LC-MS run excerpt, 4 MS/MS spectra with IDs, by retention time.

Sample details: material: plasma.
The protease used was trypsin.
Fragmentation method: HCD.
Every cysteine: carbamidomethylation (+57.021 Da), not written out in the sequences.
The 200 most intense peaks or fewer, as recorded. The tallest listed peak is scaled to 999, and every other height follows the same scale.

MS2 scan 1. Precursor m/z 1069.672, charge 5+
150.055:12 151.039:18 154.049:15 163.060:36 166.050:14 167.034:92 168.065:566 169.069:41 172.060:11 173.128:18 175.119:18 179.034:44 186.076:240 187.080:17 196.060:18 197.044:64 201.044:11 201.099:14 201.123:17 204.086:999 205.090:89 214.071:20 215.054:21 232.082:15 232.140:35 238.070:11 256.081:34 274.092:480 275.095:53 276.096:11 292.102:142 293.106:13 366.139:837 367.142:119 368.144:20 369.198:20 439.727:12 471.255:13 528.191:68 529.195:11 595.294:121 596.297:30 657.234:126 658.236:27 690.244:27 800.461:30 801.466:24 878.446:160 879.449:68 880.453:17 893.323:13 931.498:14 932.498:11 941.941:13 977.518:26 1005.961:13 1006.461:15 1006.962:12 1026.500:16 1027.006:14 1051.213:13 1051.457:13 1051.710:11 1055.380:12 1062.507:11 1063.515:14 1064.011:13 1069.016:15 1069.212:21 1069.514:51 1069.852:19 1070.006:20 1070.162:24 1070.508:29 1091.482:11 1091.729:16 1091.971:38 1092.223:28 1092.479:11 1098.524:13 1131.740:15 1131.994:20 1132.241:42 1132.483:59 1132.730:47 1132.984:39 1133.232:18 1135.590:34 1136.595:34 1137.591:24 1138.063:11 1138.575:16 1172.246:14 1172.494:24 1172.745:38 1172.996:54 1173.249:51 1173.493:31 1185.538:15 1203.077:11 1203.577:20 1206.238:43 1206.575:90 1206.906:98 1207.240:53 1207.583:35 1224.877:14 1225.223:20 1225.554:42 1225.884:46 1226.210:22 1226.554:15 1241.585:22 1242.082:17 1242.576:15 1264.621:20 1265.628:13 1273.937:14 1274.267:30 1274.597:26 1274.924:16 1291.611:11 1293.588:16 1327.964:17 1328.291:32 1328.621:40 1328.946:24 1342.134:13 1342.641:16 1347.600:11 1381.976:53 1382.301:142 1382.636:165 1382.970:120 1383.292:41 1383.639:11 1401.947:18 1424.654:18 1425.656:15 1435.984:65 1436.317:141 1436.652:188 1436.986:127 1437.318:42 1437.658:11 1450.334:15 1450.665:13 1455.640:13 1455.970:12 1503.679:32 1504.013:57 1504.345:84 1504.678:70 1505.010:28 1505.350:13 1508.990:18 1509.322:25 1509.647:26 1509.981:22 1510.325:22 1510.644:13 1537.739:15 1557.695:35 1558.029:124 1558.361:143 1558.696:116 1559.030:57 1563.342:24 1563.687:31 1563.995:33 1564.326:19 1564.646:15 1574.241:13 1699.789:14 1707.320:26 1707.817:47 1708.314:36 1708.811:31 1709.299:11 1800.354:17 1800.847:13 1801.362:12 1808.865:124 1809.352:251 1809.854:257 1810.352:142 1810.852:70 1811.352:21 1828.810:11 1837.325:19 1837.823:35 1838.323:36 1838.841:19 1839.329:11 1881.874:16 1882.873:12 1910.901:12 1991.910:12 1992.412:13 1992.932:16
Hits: {"SLGNVNFTVSAEALESQELCGTEVPSVPEHGR plus an N-glycan near 1931 Da; its composition is open": "very likely"}
Measured neutral mass: 5343.324 Da
Annotated peaks:
ox HexNAc-2H2O: 168.065
ox HexNAc-2H2O 13C: 169.069
a2: 173.128
y1: 175.119
ox HexNAc-H2O: 186.076
ox HexNAc-H2O 13C: 187.080
b2: 201.123
ox HexNAc: 204.086
ox HexNAc 13C: 205.090
y2: 232.140
ox HexHexNAc: 366.139
ox HexHexNAc 13C: 367.142
ox HexHexNAc 13C2: 368.144
y3: 369.198
y8^2+: 439.727
b5: 471.255
ox Hex2HexNAc: 528.191
ox Hex2HexNAc 13C: 529.195
y5: 595.294
y5 13C: 596.297
y8: 878.446
y8 13C: 879.449
y8 13C2: 880.453
y9: 977.518
y18^2+: 1005.961
y18^2+ 13C: 1006.461
y18^2+ 13C2: 1006.962
y19^2+: 1062.507
Y1^3+: 1206.238
Y1^3+ 13C: 1206.575
Y1^3+ 13C2: 1206.906
Y1^3+ 13C3: 1207.240
y23^2+: 1241.585
y23^2+ 13C: 1242.082
y23^2+ 13C2: 1242.576
y12: 1264.621
y12 13C: 1265.628
Y2^3+: 1273.937
Y2^3+ 13C: 1274.267
Y2^3+ 13C2: 1274.597
Y2^3+ 13C3: 1274.924
Y4^3+: 1381.976
Y4^3+ 13C: 1382.301
Y4^3+ 13C2: 1382.636
Y4^3+ 13C3: 1382.970
y13: 1424.654
y13 13C: 1425.656
Y5^3+: 1435.984
Y5^3+ 13C: 1436.317
Y5^3+ 13C2: 1436.652
Y5^3+ 13C3: 1436.986
y14: 1537.739
Y0^2+: 1707.320
Y0^2+ 13C: 1707.817
Y0^2+ 13C2: 1708.314
Y0^2+ 13C3: 1708.811
Y1^2+: 1808.865
Y1^2+ 13C: 1809.352
Y1^2+ 13C2: 1809.854
Y1^2+ 13C3: 1810.352
y17: 1881.874
y17 13C: 1882.873

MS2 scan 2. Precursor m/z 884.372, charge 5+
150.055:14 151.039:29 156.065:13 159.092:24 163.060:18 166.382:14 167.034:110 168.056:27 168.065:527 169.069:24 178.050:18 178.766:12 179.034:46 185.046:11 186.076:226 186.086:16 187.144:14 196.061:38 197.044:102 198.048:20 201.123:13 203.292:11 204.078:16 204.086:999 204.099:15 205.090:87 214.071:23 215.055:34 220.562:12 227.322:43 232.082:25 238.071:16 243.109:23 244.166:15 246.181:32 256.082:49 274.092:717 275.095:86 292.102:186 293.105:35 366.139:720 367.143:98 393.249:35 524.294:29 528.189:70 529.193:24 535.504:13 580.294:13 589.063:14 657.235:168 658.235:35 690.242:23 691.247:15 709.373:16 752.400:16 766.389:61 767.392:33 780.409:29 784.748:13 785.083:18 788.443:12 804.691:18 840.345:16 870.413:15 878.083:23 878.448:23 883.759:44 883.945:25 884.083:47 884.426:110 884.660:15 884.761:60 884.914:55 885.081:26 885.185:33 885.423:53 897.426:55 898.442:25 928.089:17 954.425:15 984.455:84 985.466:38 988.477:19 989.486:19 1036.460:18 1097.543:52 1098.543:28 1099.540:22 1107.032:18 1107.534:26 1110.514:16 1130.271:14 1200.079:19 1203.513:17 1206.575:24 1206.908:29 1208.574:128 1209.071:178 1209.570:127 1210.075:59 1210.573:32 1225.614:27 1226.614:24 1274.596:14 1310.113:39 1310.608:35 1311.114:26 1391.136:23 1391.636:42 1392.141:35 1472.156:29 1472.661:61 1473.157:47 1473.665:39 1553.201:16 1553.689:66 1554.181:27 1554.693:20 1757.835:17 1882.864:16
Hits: {"TLN(+2204.77)QSSDELQLSMGNAMFVK": "very likely"}
Intensity explained: 72%
Backbone bonds with an ion: 9 of 19
Measured neutral mass: 4416.824 Da
Annotated peaks:
ox HexNAc-2H2O: 168.065
ox HexNAc-2H2O 13C: 169.069
ox HexNAc-H2O: 186.076
internal NA: 186.086
a2: 187.144
internal LS: 201.123
ox HexNAc: 204.086
ox HexNAc 13C: 205.090
internal NQ: 243.109
y2: 246.181
ox NeuAc-H2O: 274.092
ox NeuAc-H2O 13C: 275.095
ox NeuAc: 292.102
ox NeuAc 13C: 293.105
ox HexHexNAc: 366.139
ox HexHexNAc 13C: 367.143
y3: 393.249
y4: 524.294
ox Hex2HexNAc: 528.189
ox Hex2HexNAc 13C: 529.193
ox HexHexNAcNeuAc: 657.235
ox HexHexNAcNeuAc 13C: 658.235
y6: 709.373
y7: 766.389
y7 13C: 767.392
y16-NH3^2+: 870.413
y8: 897.426
y9: 984.455
y9 13C: 985.466
b9: 988.477
b9 13C: 989.486
y10: 1097.543
y10 13C: 1098.543
y10 13C2: 1099.540
Y0^2+: 1107.032
Y0^2+ 13C: 1107.534
y11-NH3: 1208.574
y11-NH3 13C: 1209.570
y11-NH3 13C2: 1210.573
y11: 1225.614
y11 13C: 1226.614
Y2^2+: 1310.113
Y2^2+ 13C: 1310.608
Y2^2+ 13C2: 1311.114
Y3^2+: 1391.136
Y3^2+ 13C: 1391.636
Y3^2+ 13C2: 1392.141
Y4^2+: 1472.156
Y4^2+ 13C: 1472.661
Y4^2+ 13C2: 1473.157
Y4^2+ 13C3: 1473.665
Y5^2+: 1553.201

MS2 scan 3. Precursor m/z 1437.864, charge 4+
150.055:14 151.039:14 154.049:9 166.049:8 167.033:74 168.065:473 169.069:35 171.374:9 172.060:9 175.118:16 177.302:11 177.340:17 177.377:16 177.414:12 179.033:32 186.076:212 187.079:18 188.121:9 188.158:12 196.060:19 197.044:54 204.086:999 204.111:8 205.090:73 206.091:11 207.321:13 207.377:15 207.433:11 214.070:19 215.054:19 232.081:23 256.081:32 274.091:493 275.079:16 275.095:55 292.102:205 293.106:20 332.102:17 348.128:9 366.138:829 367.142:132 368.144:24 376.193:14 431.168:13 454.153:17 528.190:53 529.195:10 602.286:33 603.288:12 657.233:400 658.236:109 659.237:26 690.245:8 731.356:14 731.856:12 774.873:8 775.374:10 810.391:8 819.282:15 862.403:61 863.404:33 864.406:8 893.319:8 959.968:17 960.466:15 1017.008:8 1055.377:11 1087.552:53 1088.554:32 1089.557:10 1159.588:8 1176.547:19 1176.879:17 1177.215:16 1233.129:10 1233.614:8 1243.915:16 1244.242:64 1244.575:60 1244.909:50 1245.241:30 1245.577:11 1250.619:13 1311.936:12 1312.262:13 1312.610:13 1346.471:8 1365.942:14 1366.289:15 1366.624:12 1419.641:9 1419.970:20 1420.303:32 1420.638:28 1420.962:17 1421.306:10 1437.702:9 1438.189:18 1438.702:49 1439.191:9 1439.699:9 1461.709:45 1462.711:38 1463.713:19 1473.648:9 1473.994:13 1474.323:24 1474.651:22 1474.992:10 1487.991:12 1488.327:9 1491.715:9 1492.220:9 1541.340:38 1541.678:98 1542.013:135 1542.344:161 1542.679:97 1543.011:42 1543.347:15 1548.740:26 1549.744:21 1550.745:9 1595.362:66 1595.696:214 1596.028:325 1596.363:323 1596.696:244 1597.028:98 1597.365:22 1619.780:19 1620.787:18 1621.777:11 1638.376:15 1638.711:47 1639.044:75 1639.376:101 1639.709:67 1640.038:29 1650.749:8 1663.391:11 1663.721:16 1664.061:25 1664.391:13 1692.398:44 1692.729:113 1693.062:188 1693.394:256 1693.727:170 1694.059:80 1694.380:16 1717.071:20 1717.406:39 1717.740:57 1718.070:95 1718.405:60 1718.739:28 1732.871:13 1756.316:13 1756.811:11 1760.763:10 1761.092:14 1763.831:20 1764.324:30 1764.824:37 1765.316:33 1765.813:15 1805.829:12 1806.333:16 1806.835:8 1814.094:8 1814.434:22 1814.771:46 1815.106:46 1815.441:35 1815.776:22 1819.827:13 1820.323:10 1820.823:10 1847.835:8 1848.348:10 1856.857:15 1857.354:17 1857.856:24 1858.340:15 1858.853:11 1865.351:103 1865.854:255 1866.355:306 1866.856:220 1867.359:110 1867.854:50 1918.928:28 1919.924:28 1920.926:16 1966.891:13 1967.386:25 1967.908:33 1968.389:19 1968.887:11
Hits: {"NCGVNCSGDVFTALIGEIASPNYPKPYPENSR plus an N-glycan near 2222 Da; its composition is open": "very likely"}
Measured neutral mass: 5747.427 Da
Annotated peaks:
ox HexNAc-2H2O: 168.065
ox HexNAc-2H2O 13C: 169.069
y1: 175.118
ox HexNAc-H2O: 186.076
ox HexNAc-H2O 13C: 187.079
ox HexNAc: 204.086
ox HexNAc 13C: 205.090
ox HexNAc 13C2: 206.091
ox NeuAc-H2O: 274.091
b2: 275.079
ox NeuAc-H2O 13C: 275.095
ox NeuAc: 292.102
ox NeuAc 13C: 293.106
b3: 332.102
ox HexHexNAc: 366.138
ox HexHexNAc 13C: 367.142
ox HexHexNAc 13C2: 368.144
y3: 376.193
b4: 431.168
ox Hex2HexNAc: 528.190
ox Hex2HexNAc 13C: 529.195
y5: 602.286
y5 13C: 603.288
ox HexHexNAcNeuAc: 657.233
ox HexHexNAcNeuAc 13C: 658.236
ox HexHexNAcNeuAc 13C2: 659.237
y12^2+: 731.356
y12^2+ 13C: 731.856
y7: 862.403
y7 13C: 863.404
y7 13C2: 864.406
y17^2+: 959.968
y17^2+ 13C: 960.466
y9: 1087.552
y9 13C: 1088.554
y9 13C2: 1089.557
Y1^3+: 1243.915
Y1^3+ 13C: 1244.242
Y1^3+ 13C2: 1244.575
Y1^3+ 13C3: 1244.909
y10: 1250.619
y12: 1461.709
y12 13C: 1462.711
y12 13C2: 1463.713
y13: 1548.740
y13 13C: 1549.744
y13 13C2: 1550.745
y14: 1619.780
y14 13C: 1620.787
y15: 1732.871
Y0^2+: 1763.831
Y0^2+ 13C: 1764.324
Y0^2+ 13C2: 1764.824
Y0^2+ 13C3: 1765.316
Y1^2+: 1865.351
Y1^2+ 13C: 1865.854
Y1^2+ 13C2: 1866.355
Y1^2+ 13C3: 1866.856
y17: 1918.928
y17 13C: 1919.924
y17 13C2: 1920.926
Y2^2+: 1966.891
Y2^2+ 13C: 1967.386

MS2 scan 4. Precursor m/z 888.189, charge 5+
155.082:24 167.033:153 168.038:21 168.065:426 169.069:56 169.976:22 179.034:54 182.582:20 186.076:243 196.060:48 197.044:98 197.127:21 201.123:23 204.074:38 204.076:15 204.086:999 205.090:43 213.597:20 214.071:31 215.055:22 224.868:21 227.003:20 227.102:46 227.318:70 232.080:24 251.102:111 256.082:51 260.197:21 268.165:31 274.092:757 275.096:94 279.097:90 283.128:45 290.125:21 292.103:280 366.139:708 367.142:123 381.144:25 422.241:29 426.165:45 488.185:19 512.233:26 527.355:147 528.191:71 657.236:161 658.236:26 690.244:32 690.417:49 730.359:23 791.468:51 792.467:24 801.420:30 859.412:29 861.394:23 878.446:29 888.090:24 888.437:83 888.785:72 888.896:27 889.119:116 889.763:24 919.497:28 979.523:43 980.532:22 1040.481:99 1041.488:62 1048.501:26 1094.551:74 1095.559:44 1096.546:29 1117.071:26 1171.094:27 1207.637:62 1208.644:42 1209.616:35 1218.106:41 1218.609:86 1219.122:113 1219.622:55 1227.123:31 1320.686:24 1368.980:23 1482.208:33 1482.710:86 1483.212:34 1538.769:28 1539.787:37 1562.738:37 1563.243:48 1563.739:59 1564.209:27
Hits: {"AFITN(+2204.77)FSMIIDGMTYPGIIK": "very likely"}
Intensity explained: 66%
Backbone bonds with an ion: 8 of 19
Measured neutral mass: 4435.909 Da
Annotated peaks:
internal PG: 155.082
ox HexNAc-2H2O: 168.065
ox HexNAc-2H2O 13C: 169.069
ox HexNAc-H2O: 186.076
ox HexNAc: 204.086
ox HexNAc 13C: 205.090
y2: 260.197
internal PGI: 268.165
ox NeuAc-H2O: 274.092
ox NeuAc-H2O 13C: 275.096
ox NeuAc: 292.103
ox HexHexNAc: 366.139
ox HexHexNAc 13C: 367.142
y5: 527.355
ox Hex2HexNAc: 528.191
ox HexHexNAcNeuAc: 657.236
ox HexHexNAcNeuAc 13C: 658.236
y6: 690.417
y7: 791.468
y7 13C: 792.467
y9: 979.523
y9 13C: 980.532
y10: 1094.551
y10 13C: 1095.559
y11: 1207.637
y11 13C: 1208.644
Y1^2+: 1218.106
Y1^2+ 13C: 1218.609
y14: 1538.769
Y5^2+: 1562.738
Y5^2+ 13C: 1563.243
Y5^2+ 13C2: 1563.739